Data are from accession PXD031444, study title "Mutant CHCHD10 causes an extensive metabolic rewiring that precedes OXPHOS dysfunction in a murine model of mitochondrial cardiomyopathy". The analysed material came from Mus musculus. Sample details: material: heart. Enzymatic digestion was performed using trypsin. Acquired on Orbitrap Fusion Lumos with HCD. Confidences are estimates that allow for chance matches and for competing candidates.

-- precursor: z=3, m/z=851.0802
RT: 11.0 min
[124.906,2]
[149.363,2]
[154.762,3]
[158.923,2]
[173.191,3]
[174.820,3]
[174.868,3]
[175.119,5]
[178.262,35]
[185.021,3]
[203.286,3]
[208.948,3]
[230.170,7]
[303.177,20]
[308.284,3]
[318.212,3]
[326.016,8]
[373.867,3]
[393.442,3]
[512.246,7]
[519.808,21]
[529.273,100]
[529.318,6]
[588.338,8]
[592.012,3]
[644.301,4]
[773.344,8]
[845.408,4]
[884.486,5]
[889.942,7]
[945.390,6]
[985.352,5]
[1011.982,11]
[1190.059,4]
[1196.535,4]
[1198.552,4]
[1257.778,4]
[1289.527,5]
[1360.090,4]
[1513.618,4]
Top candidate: [TMTpro]-K[TMTpro]EGDHSSQEGDEDPEQR
Est. probability: 0.99
Modified residues: a TMTpro tag on the N-terminus and a TMTpro tag on K1; Monoisotopic mass: 2550.2079 Da; Precursor error: +4.2 ppm; Matched intensity: 62%; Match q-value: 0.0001; Protein's organism: Mus musculus; Residues whose order the peaks leave open: K1-D4, S7-E9, G10-D11, P14-E15
Annotated peaks: y1 = 175.12 | y2 = 303.18 | y4-17 = 512.25 | b4(2+) = 519.81 | y4 = 529.27 | b5(2+) = 588.34 | y5 = 644.30 | y6 = 773.34 | precursor-17(3+) = 845.41 | b11(2+) = 889.94 | y8 = 945.39 | b13(2+) = 1011.98 | y11 = 1289.53 | y13 = 1513.62